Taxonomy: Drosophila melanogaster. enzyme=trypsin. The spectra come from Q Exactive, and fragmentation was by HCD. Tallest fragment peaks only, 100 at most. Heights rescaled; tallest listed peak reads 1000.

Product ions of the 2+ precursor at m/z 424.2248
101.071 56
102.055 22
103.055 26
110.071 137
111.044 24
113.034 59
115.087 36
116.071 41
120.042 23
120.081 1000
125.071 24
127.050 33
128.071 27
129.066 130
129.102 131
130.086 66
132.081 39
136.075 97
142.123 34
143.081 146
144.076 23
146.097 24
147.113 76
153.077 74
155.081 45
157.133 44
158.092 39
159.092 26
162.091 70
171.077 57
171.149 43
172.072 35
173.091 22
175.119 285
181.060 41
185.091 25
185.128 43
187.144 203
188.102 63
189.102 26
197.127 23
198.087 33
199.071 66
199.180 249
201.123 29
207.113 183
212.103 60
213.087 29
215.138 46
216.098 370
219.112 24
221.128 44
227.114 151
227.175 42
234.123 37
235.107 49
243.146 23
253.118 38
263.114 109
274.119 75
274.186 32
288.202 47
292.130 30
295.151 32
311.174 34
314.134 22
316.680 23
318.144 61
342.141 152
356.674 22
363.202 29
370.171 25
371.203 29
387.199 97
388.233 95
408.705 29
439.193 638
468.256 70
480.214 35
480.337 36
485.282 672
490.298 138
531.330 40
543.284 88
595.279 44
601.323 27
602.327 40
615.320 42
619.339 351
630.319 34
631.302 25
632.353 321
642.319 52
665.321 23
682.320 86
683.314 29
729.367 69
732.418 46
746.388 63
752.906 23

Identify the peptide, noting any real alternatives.
TNFPNVR
Estimated probability: 99%
Also possible: n/a

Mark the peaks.
Imm-F: 120.081
y1-17: 158.092
y1: 175.119
a2: 188.102
b2-18: 198.087
b2-17: 199.071
b2: 216.098
y4^2: 243.146
y2: 274.186
internal-PNV: 311.174
y5^2: 316.680
y3-17: 371.203
y3: 388.233
y4-17: 468.256
y4: 485.282
y5-17: 615.320
y5: 632.353
y6-17: 729.367
y6: 746.388

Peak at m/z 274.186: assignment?
At m/z 274.186: y2, corresponding to the last 2 residues (VR), charge 1+.